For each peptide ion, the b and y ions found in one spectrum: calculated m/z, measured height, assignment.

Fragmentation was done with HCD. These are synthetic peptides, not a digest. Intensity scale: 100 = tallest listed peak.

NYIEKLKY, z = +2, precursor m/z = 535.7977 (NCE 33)
[182.081, 78] "y1", [278.114, 59] "b2", [310.176, 48] "y2", [381.213, 5] "b6^2", [391.198, 30] "b3", [397.245, 8] "y6^2", [423.260, 19] "y3", [478.776, 20] "y7^2",
[520.240, 4] "b4", [551.355, 28] "y4", [648.335, 5] "b5", [680.398, 67] "y5", [761.419, 16] "b6", [793.482, 100] "y6", [956.545, 12] "y7"

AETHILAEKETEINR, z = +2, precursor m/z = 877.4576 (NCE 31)
[175.119, 11] "y1", [439.194, 56] "b4", [552.278, 61] "b5", [632.336, 17] "y5", [658.364, 6] "y11^2", [665.362, 28] "b6", [726.894, 28] "y12^2", [736.399, 11] "b7",
[761.379, 17] "y6", [777.418, 28] "y13^2", [865.441, 6] "b8", [889.474, 22] "y7", [1018.516, 28] "y8", [1089.553, 61] "y9", [1202.638, 100] "y10", [1315.722, 33] "y11"

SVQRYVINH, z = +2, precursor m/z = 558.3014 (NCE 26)
[156.077, 77] "y1", [187.108, 5] "b2", [270.120, 41] "y2", [367.203, 2] "b6^2", [383.204, 15] "y3", [423.745, 1] "b7^2", [465.251, 8] "y7^2", [471.267, 4] "b4",
[480.767, 1] "b8^2", [482.272, 4] "y4", [514.785, 2] "y8^2", [634.331, 3] "b5", [645.336, 3] "y5", [733.399, 28] "b6", [801.437, 3] "y6", [846.483, 62] "b7",
[929.495, 8] "y7", [960.526, 100] "b8"

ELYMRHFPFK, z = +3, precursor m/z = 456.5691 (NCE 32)
[147.113, 55] "y1", [196.121, 7] "y3^2", [243.134, 8] "b2", [269.655, 5] "y4^2", [294.181, 44] "y2", [338.184, 4] "y5^2", [391.234, 100] "y3", [415.703, 4] "b6^2",
[416.235, 15] "y6^2", [481.755, 43] "y7^2", [489.237, 3] "b7^2", [537.763, 1] "b8^2", [538.302, 22] "y4", [563.287, 87] "y8^2", [611.297, 9] "b9^2", [619.829, 12] "y9^2",
[693.339, 4] "b5", [830.398, 6] "b6", [831.462, 3] "y6", [962.503, 2] "y7", [977.466, 3] "b7"

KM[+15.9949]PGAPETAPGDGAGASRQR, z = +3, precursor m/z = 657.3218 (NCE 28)
[276.138, 16] "b2", [401.718, 10] "y8^2", [735.358, 27] "y15^2", [770.877, 2] "y16^2", [799.388, 4] "y17^2", [802.428, 4] "y8", [847.914, 100] "y18^2", [921.432, 4] "y19^2"

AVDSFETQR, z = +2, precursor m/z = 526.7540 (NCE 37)
[171.113, 40] "b2", [175.119, 20] "y1", [286.140, 13] "b3", [303.178, 6] "y2", [373.172, 2] "b4", [404.225, 27] "y3", [533.268, 28] "y4", [680.336, 24] "y5",
[767.368, 52] "y6", [882.395, 100] "y7", [981.464, 2] "y8"

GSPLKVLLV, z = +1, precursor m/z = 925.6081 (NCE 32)
[242.114, 15] "b3", [355.198, 31] "b4", [483.293, 20] "b5", [571.418, 11] "y5", [582.361, 100] "b6", [695.445, 68] "b7", [781.555, 9] "y7", [808.529, 43] "b8"

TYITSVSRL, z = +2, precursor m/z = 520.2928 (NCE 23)
[132.102, 3] "y1", [265.118, 79] "b2", [288.203, 2] "y2", [375.235, 8] "y3", [378.202, 20] "b3", [388.237, 10] "y7^2", [454.745, 7] "b8^2", [469.769, 2] "y8^2",
[474.303, 9] "y4", [479.250, 8] "b4", [561.336, 34] "y5", [566.282, 2] "b5", [662.383, 95] "y6", [775.467, 100] "y7", [908.484, 4] "b8", [938.531, 2] "y8"

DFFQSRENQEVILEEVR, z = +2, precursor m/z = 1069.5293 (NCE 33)
[175.119, 27] "y1", [263.103, 9] "b2", [274.187, 39] "y2", [403.230, 14] "y3", [410.171, 5] "b3", [532.273, 6] "y4", [538.230, 2] "b4", [576.757, 3] "b9^2",
[625.262, 1] "b5", [641.278, 11] "b10^2", [645.357, 12] "y5", [690.813, 7] "b11^2", [747.355, 2] "b12^2", [757.402, 2] "y12^2", [758.441, 8] "y6", [781.363, 3] "b6",
[800.918, 4] "y13^2", [803.897, 1] "b13^2", [857.509, 10] "y7", [864.947, 3] "y14^2", [910.405, 3] "b7", [938.482, 3] "y15^2", [986.552, 5] "y8", [1012.016, 100] "y16^2",
[1024.448, 2] "b8", [1114.610, 4] "y9", [1152.507, 2] "b9", [1228.653, 7] "y10", [1281.549, 6] "b10", [1357.696, 4] "y11", [1380.618, 4] "b11", [1493.702, 1] "b12"

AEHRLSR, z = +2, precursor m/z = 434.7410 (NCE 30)
[175.119, 21] "y1", [201.087, 2] "b2", [262.151, 4] "y2", [334.701, 100] "y5^2", [338.146, 2] "b3", [375.235, 8] "y3", [399.222, 2] "y6^2", [494.247, 4] "b4",
[531.336, 2] "y4", [694.363, 8] "b6"

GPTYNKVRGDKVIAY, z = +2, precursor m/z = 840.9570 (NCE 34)
[155.081, 39] "b2", [182.081, 25] "y1", [253.118, 25] "y2", [256.129, 51] "b3", [366.202, 3] "y3", [419.193, 6] "b4", [458.754, 4] "b8^2", [533.235, 6] "b5",
[544.778, 25] "b10^2", [593.366, 3] "y5", [608.825, 96] "b11^2", [658.359, 100] "b12^2", [661.330, 3] "b6", [713.396, 4] "y12^2", [714.902, 70] "b13^2", [750.420, 43] "b14^2",
[760.399, 9] "b7", [916.500, 12] "b8", [921.515, 9] "y8", [973.521, 3] "b9", [1020.584, 12] "y9", [1088.548, 34] "b10", [1148.679, 9] "y10", [1216.643, 30] "b11",
[1262.722, 15] "y11", [1315.712, 19] "b12", [1425.785, 7] "y12", [1526.833, 7] "y13"

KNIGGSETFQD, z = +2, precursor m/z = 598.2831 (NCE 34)
[134.045, 47] "y1", [243.145, 17] "b2", [262.103, 82] "y2", [343.677, 3] "b7^2", [356.229, 39] "b3", [394.201, 14] "b8^2", [409.172, 12] "y3", [413.251, 12] "b4",
[467.735, 3] "b9^2", [470.272, 12] "b5", [557.304, 17] "b6", [686.347, 45] "b7", [787.394, 100] "b8", [934.463, 35] "b9"